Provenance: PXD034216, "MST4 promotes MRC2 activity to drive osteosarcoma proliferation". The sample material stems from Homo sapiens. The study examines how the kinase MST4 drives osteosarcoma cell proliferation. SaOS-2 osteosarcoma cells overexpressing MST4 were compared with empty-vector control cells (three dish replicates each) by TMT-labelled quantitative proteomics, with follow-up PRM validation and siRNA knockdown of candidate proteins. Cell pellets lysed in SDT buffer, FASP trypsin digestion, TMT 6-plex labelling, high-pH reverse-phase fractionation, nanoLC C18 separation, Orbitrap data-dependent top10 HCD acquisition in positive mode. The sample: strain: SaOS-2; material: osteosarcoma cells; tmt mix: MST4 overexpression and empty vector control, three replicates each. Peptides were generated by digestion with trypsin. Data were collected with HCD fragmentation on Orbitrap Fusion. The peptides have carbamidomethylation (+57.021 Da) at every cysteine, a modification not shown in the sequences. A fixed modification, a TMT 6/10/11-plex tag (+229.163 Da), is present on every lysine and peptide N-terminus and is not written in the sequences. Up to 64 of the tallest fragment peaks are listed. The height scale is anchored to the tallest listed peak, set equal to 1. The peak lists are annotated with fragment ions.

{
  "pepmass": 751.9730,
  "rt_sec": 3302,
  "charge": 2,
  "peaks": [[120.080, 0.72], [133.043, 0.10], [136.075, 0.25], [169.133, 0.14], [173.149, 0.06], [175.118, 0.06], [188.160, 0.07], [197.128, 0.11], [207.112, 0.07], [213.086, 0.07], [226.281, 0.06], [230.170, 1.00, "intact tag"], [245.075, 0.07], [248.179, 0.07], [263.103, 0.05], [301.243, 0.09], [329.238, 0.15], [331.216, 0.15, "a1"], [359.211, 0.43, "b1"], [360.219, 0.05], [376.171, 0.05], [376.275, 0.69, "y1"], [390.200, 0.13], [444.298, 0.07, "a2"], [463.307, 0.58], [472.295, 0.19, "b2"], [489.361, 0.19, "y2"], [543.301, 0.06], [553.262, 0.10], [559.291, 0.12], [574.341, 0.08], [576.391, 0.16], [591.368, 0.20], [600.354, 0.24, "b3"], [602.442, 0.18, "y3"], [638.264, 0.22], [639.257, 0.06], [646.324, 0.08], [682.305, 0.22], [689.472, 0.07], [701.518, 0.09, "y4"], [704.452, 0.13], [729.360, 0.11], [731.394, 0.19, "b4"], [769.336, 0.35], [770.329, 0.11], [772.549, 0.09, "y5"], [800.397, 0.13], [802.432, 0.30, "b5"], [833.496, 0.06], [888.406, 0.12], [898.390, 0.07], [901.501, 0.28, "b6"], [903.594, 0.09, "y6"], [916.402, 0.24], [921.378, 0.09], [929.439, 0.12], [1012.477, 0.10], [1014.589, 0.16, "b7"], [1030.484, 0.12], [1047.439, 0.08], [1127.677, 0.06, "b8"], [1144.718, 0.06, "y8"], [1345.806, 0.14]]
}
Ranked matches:
  EIQMAVLLK (confidence 99%)
Formula: C63[13C]8H125N13[15N]2O17S
Error: +0.5 ppm
Bonds covered: 8 of 8
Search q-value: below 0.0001
Protein match: Proteasome assembly chaperone 2 (PSMG2, Q969U7)
Location: 198-206